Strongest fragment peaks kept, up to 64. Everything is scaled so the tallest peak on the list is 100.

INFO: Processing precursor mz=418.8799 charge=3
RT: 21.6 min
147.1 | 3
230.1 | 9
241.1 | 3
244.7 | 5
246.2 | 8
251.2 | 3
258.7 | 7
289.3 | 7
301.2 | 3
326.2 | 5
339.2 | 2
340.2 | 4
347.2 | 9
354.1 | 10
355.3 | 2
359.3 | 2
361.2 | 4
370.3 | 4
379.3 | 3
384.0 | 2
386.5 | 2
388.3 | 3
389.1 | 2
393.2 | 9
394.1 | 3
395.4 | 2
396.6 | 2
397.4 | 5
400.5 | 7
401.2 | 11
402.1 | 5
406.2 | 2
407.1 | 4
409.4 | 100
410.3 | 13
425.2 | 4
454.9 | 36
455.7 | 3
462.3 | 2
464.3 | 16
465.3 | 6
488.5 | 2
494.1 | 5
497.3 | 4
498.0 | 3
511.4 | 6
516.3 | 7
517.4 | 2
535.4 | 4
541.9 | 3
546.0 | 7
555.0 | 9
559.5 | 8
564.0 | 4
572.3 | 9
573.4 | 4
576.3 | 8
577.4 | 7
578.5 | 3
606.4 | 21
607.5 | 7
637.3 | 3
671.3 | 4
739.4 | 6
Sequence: HLQHYNDISK (confident)
Molecular formula: C55H83N17O17; Monoisotopic mass: 1253.6153 Da; Bond coverage: 7 of 9; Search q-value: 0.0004; Measured neutral mass: 1253.618 Da
Marked peaks: 147.1 = y1, 347.2 = y3, 462.3 = y4, 576.3 = y5, 739.4 = y6, 251.2 = b2, 379.3 = b3, 516.3 = b4, 454.9 = b7++, 555.0 = b9++, 517.4 = b4 13C

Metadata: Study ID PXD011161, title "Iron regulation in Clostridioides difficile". The analysed material came from Clostridioides difficile 050-P50-2011. Conditions of this sample: material: cells (cytoplasmic proteome); genotype: wild type; treatment: high iron; dose: 15 µM iron; time: exponential growth phase; medium: Clostridium difficile minimal medium (CDMM). Digested with trypsin. The mass spectrometer used was LTQ Orbitrap Elite, with CID as the fragmentation method. Fragment tolerance: 0.5 m/z.